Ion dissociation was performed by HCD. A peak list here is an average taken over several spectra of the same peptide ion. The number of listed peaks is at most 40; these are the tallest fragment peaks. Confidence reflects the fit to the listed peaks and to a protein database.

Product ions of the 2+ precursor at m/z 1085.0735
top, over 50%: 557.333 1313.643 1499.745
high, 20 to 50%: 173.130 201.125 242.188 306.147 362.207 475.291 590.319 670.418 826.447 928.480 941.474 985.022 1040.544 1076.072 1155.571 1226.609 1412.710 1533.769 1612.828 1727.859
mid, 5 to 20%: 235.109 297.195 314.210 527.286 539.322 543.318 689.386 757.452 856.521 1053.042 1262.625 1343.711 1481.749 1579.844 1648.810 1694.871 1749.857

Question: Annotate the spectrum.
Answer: 173.130 = a2, 201.125 = b2, 242.188 = int LK, 314.210 = b3, 362.207 = y4, 475.291 = y5, 539.322 = b5-H2O, 557.333 = b5, 590.319 = y6, 670.418 = b6, 689.386 = y7, 757.452 = b7, 826.447 = y8, 856.521 = b8, 928.480 = y18^2+, 941.474 = y9, 985.022 = y19^2+, 1040.544 = y10, 1076.072 = precursor-H2O^2+, 1155.571 = y11, 1226.609 = y12, 1313.643 = y13, 1343.711 = b13, 1412.710 = y14, 1499.745 = y15, 1579.844 = b15, 1612.828 = y16, 1694.871 = b16, 1727.859 = y17

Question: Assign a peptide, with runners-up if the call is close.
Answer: SILKDLSVSADVDHVDLGSAK 0.99

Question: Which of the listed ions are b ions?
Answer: b2, b3, b5, b6, b7, b8, b13, b15 and b16.